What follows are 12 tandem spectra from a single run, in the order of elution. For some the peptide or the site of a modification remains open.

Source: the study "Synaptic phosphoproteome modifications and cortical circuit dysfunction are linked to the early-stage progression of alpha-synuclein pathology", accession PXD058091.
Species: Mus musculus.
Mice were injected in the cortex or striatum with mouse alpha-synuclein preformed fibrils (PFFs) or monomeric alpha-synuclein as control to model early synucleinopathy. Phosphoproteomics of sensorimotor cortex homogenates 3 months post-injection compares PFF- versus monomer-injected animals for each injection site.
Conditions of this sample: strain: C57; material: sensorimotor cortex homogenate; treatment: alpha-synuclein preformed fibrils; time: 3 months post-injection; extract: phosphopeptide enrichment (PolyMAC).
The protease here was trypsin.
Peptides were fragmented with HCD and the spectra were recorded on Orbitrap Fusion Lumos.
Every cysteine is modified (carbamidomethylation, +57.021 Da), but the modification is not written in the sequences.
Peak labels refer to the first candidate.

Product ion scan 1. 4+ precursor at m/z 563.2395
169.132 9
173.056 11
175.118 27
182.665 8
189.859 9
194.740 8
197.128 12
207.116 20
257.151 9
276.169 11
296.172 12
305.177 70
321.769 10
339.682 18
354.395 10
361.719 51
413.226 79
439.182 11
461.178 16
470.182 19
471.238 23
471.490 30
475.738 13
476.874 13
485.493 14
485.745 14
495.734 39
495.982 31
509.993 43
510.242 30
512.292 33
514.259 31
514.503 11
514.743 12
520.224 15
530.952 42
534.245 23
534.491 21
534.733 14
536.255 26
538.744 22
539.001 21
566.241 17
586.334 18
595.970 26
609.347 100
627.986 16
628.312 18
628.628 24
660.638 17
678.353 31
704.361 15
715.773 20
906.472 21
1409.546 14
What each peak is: 175.12 [y_1], 276.17 [y_2], 413.23 [y_3], 207.12 [y_3^2], 512.29 [y_4], 609.35 [y_5], 305.18 [y_5^2], 361.72 [y_6^2], 520.22 [y_17^4], 173.06 [b_2], 296.17 [y_5-H2O^2], 906.47 [y_8-H3PO4], 715.77 [b_13-H3PO4^2], 538.74 [prec-H3PO4^4]
Best hit: DGPGDDRHS[Phospho]TKS[Phospho]DLPVHTR
Confidence: 0.50
Other possibilities: DGPGDDRHST[Phospho]KS[Phospho]DLPVHTR [0.25]; DGPGDDRHS[Phospho]T[Phospho]KSDLPVHTR [0.15]
The peaks do not settle the modification site.

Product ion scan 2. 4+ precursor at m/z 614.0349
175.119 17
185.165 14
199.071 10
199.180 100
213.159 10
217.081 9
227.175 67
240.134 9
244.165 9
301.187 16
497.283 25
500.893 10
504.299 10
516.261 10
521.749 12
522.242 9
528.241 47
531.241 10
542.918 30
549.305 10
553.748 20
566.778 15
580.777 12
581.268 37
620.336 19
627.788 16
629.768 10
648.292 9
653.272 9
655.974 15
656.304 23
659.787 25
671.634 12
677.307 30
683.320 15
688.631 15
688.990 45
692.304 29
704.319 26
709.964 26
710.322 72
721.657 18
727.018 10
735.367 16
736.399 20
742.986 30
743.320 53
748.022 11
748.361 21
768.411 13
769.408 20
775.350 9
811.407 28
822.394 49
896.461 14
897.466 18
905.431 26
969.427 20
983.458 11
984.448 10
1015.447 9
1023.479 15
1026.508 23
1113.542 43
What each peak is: 175.12 [y_1], 620.34 [y_6], 735.37 [y_7], 822.39 [y_8], 969.43 [y_9], 553.75 [y_10^2], 659.79 [y_12^2], 709.96 [y_19^3], 742.99 [y_20^3], 227.18 [b_2], 905.43 [y_9-CH4SO], 521.75 [y_10-CH4SO^2], 627.79 [y_12-CH4SO^2], 1015.45 [y_19-H3PO4^2], 199.18 [a_2], 743.32 [y_20^3 M+1]
Best hit: ILVSSSRPQS[Phospho]PDHM[Oxidation]SDASISSR
Confidence: 0.50
Other possibilities: ILVS[Phospho]SSRPQSPDHM[Oxidation]SDASISSR [0.15]; ILVSS[Phospho]SRPQSPDHM[Oxidation]SDASISSR [0.10]; ILVSSS[Phospho]RPQSPDHM[Oxidation]SDASISSR [0.10]
The peaks do not settle the modification site.

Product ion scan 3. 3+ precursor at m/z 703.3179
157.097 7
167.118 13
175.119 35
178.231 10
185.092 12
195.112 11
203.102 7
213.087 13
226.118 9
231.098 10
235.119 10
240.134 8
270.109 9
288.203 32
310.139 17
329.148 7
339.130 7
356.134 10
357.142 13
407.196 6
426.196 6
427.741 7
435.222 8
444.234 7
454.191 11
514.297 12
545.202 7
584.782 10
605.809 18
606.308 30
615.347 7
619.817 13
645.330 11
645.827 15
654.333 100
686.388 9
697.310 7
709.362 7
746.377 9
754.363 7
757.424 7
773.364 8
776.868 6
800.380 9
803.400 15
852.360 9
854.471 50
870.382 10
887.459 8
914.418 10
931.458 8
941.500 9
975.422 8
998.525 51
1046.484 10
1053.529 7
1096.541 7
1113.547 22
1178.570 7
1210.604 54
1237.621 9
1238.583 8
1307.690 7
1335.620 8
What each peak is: 175.12 [y_1], 887.46 [y_8], 444.23 [y_8^2], 1335.62 [y_12], 773.36 [b_8], 435.22 [y_8-H2O^2], 1053.53 [y_10-H3PO4], 1237.62 [y_12-H3PO4], 545.20 [b_6-H2O], 697.31 [prec-H2O^3]
Best hit: M[Oxidation]GPSSSPIPSPS[Phospho]PSPTDSKR
Confidence: 0.40
Other possibilities: M[Oxidation]GPSSSPIPS[Phospho]PSPSPTDSKR [0.15]
The peaks do not settle the modification site.

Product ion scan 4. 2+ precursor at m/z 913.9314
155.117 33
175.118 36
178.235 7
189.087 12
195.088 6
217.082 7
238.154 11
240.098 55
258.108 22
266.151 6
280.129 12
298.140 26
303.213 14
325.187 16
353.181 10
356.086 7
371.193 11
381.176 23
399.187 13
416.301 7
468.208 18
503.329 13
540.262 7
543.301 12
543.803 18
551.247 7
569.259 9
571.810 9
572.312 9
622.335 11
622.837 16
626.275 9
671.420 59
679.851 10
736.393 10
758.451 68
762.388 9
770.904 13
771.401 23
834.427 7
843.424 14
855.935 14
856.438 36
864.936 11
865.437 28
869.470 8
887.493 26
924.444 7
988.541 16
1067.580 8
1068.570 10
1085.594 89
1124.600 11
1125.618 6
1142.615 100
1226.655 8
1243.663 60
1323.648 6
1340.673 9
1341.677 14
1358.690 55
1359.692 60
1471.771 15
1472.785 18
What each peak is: 175.12 [y_1], 303.21 [y_2], 416.30 [y_3], 503.33 [y_4], 671.42 [y_6], 758.45 [y_7], 887.49 [y_8], 988.54 [y_9], 1085.59 [y_10], 543.30 [y_10^2], 1142.62 [y_11], 571.81 [y_11^2], 1243.66 [y_12], 622.34 [y_12^2], 1358.69 [y_13], 679.85 [y_13^2], 1471.77 [y_14], 736.39 [y_14^2], 189.09 [b_2], 356.09 [b_3], 1067.58 [y_10-H2O], 1068.57 [y_10-NH3], 1124.60 [y_11-H2O], 1340.67 [y_13-H2O], 770.90 [y_15-H3PO4^2], 258.11 [b_3-H3PO4], 371.19 [b_4-H3PO4], 864.94 [prec-H3PO4^2], 217.08 [internal DT], 572.31 [y_11^2 M+1], 622.84 [y_12^2 M+1], 771.40 [y_15-H3PO4^2 M+1], 1341.68 [y_13-H2O M+1], 1359.69 [y_13 M+1], 1472.79 [y_14 M+1]
Best hit: STS[Phospho]IDTGPTESPASLKR
Confidence: 0.98
Other possibilities: none
Modifications: phosphorylation on S3 | Intensity explained: 67% | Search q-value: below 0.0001 | Stretches of unproven order: S1-T2, P12-A13

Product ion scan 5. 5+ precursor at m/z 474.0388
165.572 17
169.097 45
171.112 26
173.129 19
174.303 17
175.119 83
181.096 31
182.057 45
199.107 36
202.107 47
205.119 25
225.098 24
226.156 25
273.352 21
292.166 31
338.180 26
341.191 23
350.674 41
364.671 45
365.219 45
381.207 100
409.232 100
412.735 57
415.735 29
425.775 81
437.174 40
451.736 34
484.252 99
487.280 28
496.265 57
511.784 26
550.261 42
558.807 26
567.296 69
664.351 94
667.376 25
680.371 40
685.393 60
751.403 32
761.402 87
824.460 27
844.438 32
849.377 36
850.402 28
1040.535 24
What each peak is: 175.12 [y_1], 409.23 [y_3], 205.12 [y_3^2], 496.27 [y_4], 567.30 [y_5], 664.35 [y_6], 761.40 [y_7], 381.21 [y_7^2], 292.17 [b_2], 364.67 [b_6^2], 844.44 [y_8-H3PO4], 558.81 [y_11-H3PO4^2], 338.18 [internal SHL], 437.17 [internal PDSH], 550.26 [internal PDSHL]
Best hit: KYPDSHLPTLGSKT[Phospho]PPASPHR
Confidence: 0.70
Other possibilities: KYPDSHLPTLGS[Phospho]KTPPASPHR [0.20]
The peaks do not settle the modification site.

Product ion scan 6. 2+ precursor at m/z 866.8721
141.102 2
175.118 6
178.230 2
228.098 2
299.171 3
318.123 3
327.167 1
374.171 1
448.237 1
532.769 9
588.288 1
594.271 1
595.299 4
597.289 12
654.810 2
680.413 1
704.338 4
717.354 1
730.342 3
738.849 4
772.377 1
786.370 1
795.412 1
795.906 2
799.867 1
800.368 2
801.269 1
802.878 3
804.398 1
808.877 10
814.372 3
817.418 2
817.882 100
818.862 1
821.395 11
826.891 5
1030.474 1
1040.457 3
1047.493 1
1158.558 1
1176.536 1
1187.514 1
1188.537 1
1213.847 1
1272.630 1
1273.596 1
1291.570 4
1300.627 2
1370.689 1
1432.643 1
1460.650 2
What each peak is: 175.12 [y_1], 448.24 [y_3], 595.30 [y_4], 821.40 [y_6], 532.77 [y_8^2], 597.29 [y_9^2], 654.81 [y_10^2], 704.34 [y_11^2], 318.12 [y_2-NH3], 1047.49 [y_8-NH3], 1176.54 [y_9-NH3], 588.29 [y_9-H2O^2], 1291.57 [y_10-NH3], 738.85 [y_12-H3PO4^2], 228.10 [b_3-H3PO4], 327.17 [b_4-H3PO4], 814.37 [b_8-H3PO4], 1040.46 [b_10-H3PO4], 594.27 [b_11-H3PO4^2], 1300.63 [b_12-H3PO4], 1460.65 [b_13-H3PO4], 817.88 [prec-H3PO4^2], 374.17 [internal PEF]
Best hit: SAS[Phospho]VDESRPEFICR
Confidence: 0.90
Other possibilities: S[Phospho]ASVDESRPEFICR [0.05]
The peaks do not settle the modification site.
Modifications: phosphorylation on S3 | Intensity explained: 77% | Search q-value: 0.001 | Stretches of unproven order: S1-S3, S7-R8, P9-E10, I12-C13

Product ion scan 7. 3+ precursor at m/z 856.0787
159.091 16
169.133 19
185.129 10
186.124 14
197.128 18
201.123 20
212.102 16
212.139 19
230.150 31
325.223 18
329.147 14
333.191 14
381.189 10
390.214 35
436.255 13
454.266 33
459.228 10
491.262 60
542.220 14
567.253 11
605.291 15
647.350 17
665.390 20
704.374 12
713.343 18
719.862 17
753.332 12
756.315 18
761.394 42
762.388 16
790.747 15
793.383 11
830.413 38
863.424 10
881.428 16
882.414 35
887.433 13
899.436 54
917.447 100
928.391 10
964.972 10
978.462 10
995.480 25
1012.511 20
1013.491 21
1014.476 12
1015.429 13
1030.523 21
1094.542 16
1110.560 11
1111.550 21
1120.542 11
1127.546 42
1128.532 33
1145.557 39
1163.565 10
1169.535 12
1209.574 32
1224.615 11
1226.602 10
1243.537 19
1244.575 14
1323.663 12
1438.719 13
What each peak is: 333.19 [y_2], 390.21 [y_3], 491.26 [y_4], 647.35 [y_6], 704.37 [y_7], 761.39 [y_8], 928.39 [y_9], 1015.43 [y_10], 1243.54 [y_12], 230.15 [b_2], 1224.62 [b_11], 1438.72 [b_13], 719.86 [b_13^2], 830.41 [y_9-H3PO4], 917.45 [y_10-H3PO4], 459.23 [y_10-H3PO4^2], 1030.52 [y_11-H3PO4], 1145.56 [y_12-H3PO4], 212.14 [b_2-H2O], 665.39 [b_6-H2O], 169.13 [internal PV-CO], 197.13 [internal PV], 201.12 [internal IS], 212.10 [internal PN], 325.22 [internal PVK], 329.15 [internal NVD], 454.27 [internal PVKE], 542.22 [internal PNSEN], 159.09 [imm(W)]
Best hit: KTPVKEPNSENVDISS[Phospho]GGGVTGWK
Confidence: 0.99
Other possibilities: none
Modifications: phosphorylation on S16 | Intensity explained: 54% | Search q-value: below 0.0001 | Stretches of unproven order: K1-T2, P3-N11, G19-V20, W23-K24

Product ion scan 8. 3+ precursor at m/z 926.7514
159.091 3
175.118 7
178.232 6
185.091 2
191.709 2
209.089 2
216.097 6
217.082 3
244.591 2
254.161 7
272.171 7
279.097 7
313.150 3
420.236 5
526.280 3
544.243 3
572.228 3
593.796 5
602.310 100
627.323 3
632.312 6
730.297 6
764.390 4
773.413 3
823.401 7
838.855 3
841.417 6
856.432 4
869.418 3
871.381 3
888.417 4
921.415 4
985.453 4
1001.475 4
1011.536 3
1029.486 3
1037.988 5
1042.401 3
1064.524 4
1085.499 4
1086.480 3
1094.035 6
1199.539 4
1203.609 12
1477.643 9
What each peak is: 175.12 [y_1], 764.39 [y_6], 1203.61 [y_10], 602.31 [y_10^2], 773.41 [y_13^2], 1086.48 [y_18^2], 279.10 [b_2], 593.80 [y_10-NH3^2], 1094.04 [y_19-H3PO4^2], 1477.64 [b_13-H3PO4], 216.10 [internal SQ], 217.08 [internal ES], 254.16 [internal RP]
Best hit: YDSQLS[Phospho]SNEEKVDPGERPESYLR
Confidence: 0.60
Other possibilities: YDSQLSS[Phospho]NEEKVDPGERPESYLR [0.30]
The peaks do not settle the modification site.

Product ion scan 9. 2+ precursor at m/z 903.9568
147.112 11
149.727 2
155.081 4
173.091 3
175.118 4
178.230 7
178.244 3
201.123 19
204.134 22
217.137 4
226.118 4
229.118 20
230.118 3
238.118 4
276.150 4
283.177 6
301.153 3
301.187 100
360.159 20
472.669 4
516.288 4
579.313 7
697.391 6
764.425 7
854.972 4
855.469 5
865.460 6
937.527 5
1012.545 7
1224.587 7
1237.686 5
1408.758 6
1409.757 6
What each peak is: 147.11 [y_1], 204.13 [y_2], 301.19 [y_3], 697.39 [y_7], 229.12 [b_2], 360.16 [b_3], 283.18 [y_3-H2O], 1012.55 [b_10-H3PO4], 1408.76 [b_14-H3PO4], 201.12 [a_2], 854.97 [prec-H3PO4^2], 155.08 [internal PG], 173.09 [internal AT], 855.47 [prec-H3PO4^2 M+1], 1409.76 [b_14-H3PO4 M+1]
Best hit: DIMLATGKLS[Phospho]PDAIPGK
Confidence: 0.85
Other possibilities: none
Modifications: phosphorylation on S10 | Intensity explained: 74% | Stretches of unproven order: D1-I2, L4-S10, P11-I14

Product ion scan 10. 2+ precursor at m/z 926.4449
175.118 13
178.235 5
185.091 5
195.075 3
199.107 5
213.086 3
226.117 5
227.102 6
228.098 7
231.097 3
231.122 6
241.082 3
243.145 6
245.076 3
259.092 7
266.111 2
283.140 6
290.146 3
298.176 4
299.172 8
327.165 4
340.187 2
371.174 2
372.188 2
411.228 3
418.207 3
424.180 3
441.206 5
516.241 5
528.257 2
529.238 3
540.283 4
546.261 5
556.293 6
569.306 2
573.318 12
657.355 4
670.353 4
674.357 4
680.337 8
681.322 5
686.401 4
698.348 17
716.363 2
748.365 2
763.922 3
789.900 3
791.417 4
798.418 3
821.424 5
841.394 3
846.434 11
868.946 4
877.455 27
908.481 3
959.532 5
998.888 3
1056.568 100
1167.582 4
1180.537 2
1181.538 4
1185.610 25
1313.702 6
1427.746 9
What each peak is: 175.12 [y_1], 573.32 [y_5], 686.40 [y_6], 846.43 [y_7], 1056.57 [y_9], 1185.61 [y_10], 1313.70 [y_11], 657.36 [y_11^2], 1427.75 [y_12], 556.29 [y_5-NH3], 798.42 [y_14-H3PO4^2], 228.10 [b_3-H3PO4], 327.17 [b_4-H3PO4], 441.21 [b_5-H3PO4], 569.31 [b_6-H3PO4], 698.35 [b_7-H3PO4], 908.48 [b_9-H3PO4], 877.46 [prec-H3PO4^2], 199.11 [internal EP-CO], 227.10 [internal EP], 243.15 [internal NK], 340.19 [internal EPI], 371.17 [internal PIC], 372.19 [internal NKE]
Best hit: SAS[Phospho]VNKEPICLPGIMR
Confidence: 0.60
Other possibilities: S[Phospho]ASVNKEPICLPGIMR [0.35]
The peaks do not settle the modification site.

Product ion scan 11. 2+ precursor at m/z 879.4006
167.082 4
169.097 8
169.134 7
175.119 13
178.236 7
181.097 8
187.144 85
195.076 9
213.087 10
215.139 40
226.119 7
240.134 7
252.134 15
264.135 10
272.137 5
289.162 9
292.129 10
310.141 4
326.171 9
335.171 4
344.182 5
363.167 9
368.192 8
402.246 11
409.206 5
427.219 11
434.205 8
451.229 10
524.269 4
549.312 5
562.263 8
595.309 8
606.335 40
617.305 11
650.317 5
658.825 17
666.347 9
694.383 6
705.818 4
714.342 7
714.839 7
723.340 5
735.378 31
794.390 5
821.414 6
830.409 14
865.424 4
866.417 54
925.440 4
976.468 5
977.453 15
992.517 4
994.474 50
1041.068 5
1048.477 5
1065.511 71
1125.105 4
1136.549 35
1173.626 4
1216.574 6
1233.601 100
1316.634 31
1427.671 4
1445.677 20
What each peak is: 175.12 [y_1], 289.16 [y_2], 402.25 [y_3], 549.31 [y_4], 606.34 [y_5], 735.38 [y_6], 866.42 [y_7], 994.47 [y_8], 1065.51 [y_9], 1136.55 [y_10], 1233.60 [y_11], 617.31 [y_11^2], 215.14 [b_2], 344.18 [b_3], 272.14 [y_2-NH3], 976.47 [y_8-H2O], 977.45 [y_8-NH3], 1048.48 [y_9-NH3], 1216.57 [y_11-NH3], 1316.63 [y_12-H3PO4], 658.83 [y_12-H3PO4^2], 1445.68 [y_13-H3PO4], 723.34 [y_13-H3PO4^2], 326.17 [b_3-H2O], 427.22 [b_4-H3PO4], 524.27 [b_5-H3PO4], 595.31 [b_6-H3PO4], 666.35 [b_7-H3PO4], 925.44 [b_9-H3PO4], 187.14 [a_2], 830.41 [prec-H3PO4^2], 169.10 [internal PA], 240.13 [internal PAA], 368.19 [internal PAAQ]
Best hit: TLET[Phospho]PAAQMEGFLNR
Confidence: 0.99
Other possibilities: none
Modifications: phosphorylation on T4 | Intensity explained: 79% | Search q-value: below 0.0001 | Stretches of unproven order: T1-L2

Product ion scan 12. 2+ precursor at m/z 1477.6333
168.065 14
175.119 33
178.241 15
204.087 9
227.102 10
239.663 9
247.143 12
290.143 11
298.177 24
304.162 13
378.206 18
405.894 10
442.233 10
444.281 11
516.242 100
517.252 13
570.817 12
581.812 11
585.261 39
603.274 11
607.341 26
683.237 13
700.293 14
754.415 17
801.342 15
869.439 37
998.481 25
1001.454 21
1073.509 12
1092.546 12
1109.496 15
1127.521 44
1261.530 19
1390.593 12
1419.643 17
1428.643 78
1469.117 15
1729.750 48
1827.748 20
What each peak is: 175.12 [y_1], 290.14 [y_2], 516.24 [y_4], 683.24 [y_5], 1827.75 [y_15], 444.28 [b_4], 607.34 [b_5], 754.42 [b_6], 869.44 [b_7], 998.48 [b_8], 1127.52 [b_9], 1390.59 [b_23^2], 585.26 [y_5-H3PO4], 700.29 [y_6-H3PO4], 801.34 [y_7-H3PO4], 1001.45 [y_9-H3PO4], 1261.53 [y_11-H3PO4], 1729.75 [y_15-H3PO4], 1109.50 [b_9-H2O], 1428.64 [prec-H3PO4^2], 1469.12 [prec-NH3^2], 227.10 [internal EP]
Best hit: KTTLYFDEEPELEMESLTDS[Phospho]PEDR
Confidence: 0.99
Other possibilities: none
Modifications: phosphorylation on S20 | Intensity explained: 74% | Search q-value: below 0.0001 | Stretches of unproven order: K1-L4, P10-D19, P21-E22